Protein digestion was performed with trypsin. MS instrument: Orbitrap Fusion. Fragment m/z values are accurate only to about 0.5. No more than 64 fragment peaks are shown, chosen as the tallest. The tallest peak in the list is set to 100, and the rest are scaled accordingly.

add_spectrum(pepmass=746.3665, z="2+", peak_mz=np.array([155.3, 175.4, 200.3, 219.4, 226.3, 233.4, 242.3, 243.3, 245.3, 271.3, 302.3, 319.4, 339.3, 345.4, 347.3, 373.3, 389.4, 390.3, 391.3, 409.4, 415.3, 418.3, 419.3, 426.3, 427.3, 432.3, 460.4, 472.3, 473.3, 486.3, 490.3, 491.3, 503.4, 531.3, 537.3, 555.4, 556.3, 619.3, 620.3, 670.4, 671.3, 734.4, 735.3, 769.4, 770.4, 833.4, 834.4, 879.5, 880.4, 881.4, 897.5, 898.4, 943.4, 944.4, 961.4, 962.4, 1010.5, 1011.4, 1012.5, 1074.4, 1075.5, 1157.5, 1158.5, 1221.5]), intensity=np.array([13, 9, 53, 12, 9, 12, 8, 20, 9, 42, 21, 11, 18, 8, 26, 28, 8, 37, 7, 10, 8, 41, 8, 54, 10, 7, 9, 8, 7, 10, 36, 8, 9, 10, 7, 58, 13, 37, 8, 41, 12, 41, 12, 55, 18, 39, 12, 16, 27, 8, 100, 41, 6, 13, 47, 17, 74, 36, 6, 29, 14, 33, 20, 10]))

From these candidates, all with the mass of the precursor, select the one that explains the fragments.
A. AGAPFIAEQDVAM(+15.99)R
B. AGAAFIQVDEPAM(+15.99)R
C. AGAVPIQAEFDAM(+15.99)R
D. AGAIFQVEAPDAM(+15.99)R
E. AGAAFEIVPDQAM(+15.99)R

B: AGAAFIQVDEPAM(+15.99)R. Ion types: b and y; matched: 4 for A, 13 for B, 2 for C, 3 for D and 8 for E.

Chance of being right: 99%
Peak labels:
  175.4 y1+
  200.3 b3+
  271.3 b4+
  390.3 a5+
  418.3 b5+
  419.3 b5+ M+1
  472.3 y4-H2O+ or y8-H2O++
  490.3 y4+
  491.3 y4+ M+1
  503.4 a6+
  531.3 b6+
  619.3 y5+
  620.3 y5+ M+1
  734.4 y6+
  735.3 y6+ M+1
  833.4 y7+
  834.4 y7+ M+1
  943.4 y8-H2O+
  961.4 y8+
  962.4 y8+ M+1
  1074.4 y9+
  1075.5 y9+ M+1
  1221.5 y10+